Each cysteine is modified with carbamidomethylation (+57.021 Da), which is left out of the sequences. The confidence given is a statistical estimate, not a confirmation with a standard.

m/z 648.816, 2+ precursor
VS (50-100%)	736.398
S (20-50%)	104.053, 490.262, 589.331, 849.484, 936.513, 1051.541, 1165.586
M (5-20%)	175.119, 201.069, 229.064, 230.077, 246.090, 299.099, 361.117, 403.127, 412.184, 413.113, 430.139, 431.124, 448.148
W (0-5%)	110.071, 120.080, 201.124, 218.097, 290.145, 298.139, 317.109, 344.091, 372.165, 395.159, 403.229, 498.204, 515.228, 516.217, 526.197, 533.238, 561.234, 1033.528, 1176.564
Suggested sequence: MNDSLFVSLDR
Posterior probability: 0.99
Matched intensity: 89%; Cleavages seen: 10 of 10; Residues the ladder does not order: none
Explained peaks:
m/z 175.12: y1
m/z 290.15: y2
m/z 403.23: y3
m/z 490.26: y4
m/z 589.33: y5
m/z 736.40: y6
m/z 849.48: y7
m/z 936.51: y8
m/z 1051.54: y9
m/z 1165.59: y10
m/z 246.09: b2
m/z 361.12: b3
m/z 448.15: b4
m/z 561.23: b5
m/z 1033.53: y9-H2O
m/z 229.06: b2-NH3
m/z 344.09: b3-NH3
m/z 430.14: b4-H2O
m/z 431.12: b4-NH3
m/z 218.10: a2
m/z 533.24: a5
m/z 201.12: SL internal
m/z 230.08: ND internal
m/z 299.10: NDS-H2O internal
m/z 317.11: NDS internal
m/z 104.05: imm M
m/z 120.08: imm F

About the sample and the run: Precursor fragmentation: HCD. No biological sample was used; the peptides were synthesised.